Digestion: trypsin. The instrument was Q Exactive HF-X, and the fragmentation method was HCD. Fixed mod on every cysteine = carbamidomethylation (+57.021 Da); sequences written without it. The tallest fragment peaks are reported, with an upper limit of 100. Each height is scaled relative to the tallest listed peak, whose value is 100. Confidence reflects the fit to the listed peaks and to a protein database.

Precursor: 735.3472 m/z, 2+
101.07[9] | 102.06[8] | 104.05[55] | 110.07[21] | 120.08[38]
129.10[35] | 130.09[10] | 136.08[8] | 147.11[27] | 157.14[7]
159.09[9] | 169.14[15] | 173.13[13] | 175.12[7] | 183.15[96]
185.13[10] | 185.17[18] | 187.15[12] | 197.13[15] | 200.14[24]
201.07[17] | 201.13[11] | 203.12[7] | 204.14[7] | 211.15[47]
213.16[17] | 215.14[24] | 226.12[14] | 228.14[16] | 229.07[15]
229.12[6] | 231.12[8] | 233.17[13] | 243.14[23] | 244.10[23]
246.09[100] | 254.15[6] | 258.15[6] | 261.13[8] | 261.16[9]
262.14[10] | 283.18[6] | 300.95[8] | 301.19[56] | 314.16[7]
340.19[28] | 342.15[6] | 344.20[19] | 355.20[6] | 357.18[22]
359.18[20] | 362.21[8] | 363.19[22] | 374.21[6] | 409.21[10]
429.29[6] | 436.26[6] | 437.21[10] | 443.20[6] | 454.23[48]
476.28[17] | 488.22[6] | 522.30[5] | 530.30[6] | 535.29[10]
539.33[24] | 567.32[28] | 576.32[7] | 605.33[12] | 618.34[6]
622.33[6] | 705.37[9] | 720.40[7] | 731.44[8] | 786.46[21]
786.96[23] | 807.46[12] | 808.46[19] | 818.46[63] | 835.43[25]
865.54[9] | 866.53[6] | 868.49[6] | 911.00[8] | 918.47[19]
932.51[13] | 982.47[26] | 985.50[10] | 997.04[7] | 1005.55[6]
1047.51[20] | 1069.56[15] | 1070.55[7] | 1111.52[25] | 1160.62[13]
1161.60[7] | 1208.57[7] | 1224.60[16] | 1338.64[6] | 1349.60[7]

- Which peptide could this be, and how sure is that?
  1. MNLEM(ox)VMELTDK, probability 0.95

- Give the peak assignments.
  y1 +K at 147.11, y2 +D at 262.14, y3 +T at 363.19, y4 +L at 476.28, y5 +E at 605.33, y7 +VM at 835.43, y8 +M(ox) at 982.47, y9 +E at 1111.52, y10 +L at 1224.60, y11 +N at 1338.64, b2 +MN at 246.09, b3 +L at 359.18, b4 +E at 488.22, y1-H2O at 129.10, y1-NH3 at 130.09, y7-H2O++ at 409.21, y8-CH4SO at 918.47, y9-CH4SO at 1047.51, b2-NH3 at 229.07, b3-NH3 at 342.15, NLE internal at 357.18, E immonium at 102.06, M immonium at 104.05

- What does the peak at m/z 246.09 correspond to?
  m/z 246.09, ion b2, the first 2 residues (MN), charge 1+.

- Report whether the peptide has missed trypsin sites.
  Missed cleavages: none.